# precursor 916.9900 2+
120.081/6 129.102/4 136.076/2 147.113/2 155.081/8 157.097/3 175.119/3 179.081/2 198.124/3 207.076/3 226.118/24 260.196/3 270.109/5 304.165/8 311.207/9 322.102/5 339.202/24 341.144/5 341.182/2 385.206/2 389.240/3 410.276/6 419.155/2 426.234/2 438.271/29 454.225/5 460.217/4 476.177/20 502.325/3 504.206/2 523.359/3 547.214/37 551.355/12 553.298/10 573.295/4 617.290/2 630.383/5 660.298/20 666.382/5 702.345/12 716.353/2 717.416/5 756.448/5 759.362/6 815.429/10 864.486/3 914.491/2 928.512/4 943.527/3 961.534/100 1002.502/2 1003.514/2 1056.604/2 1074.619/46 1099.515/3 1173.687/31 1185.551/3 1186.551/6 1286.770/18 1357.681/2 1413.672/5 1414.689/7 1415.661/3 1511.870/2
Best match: [Carbamyl]-YDPGALVIPFSGALELK (prob. 0.99)
PTMs: carbamylation on the N-terminus
Elemental formula: C86H133N19O25
Precursor mass error: -3.6 ppm
Matched intensity: 77%
From protein: Obg-like ATPase 1 (OLA1, Q9NTK5)
Location: 254-270
Protein's organism: Homo sapiens
Neutral mass: 1831.965 Da
Annotation:
- 120.081: immonium F
- 129.102: y1-H2O
- 136.076: immonium Y
- 147.113: y1
- 155.081: internal-PG
- 179.081: a1
- 207.076: b1
- 226.118: internal-PGA
- 260.196: y2
- 270.109: internal-DPG
- 322.102: b2
- 339.202: internal-PGAL
- 341.144: internal-DPGA
- 389.240: y3
- 419.155: b3
- 438.271: internal-PGALV
- 460.217: internal-PFSGA
- 476.177: b4
- 502.325: y4
- 547.214: b5
- 551.355: internal-PGALVI
- 630.383: y6
- 660.298: b6
- 717.416: y7
- 756.448: y15++
- 759.362: b7
- 864.486: y8
- 943.527: y9-H2O
- 961.534: y9
- 1056.604: y10-H2O
- 1074.619: y10
- 1173.687: y11
- 1286.770: y12
- 1511.870: y15

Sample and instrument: Sample source (organism): Homo sapiens. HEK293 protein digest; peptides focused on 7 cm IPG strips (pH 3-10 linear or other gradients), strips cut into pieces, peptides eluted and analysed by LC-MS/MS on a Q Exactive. The sample: run type: fraction series; strain: HEK293; material: cells; fraction: 03. Digestion protease: trypsin. Precursor fragmentation: HCD.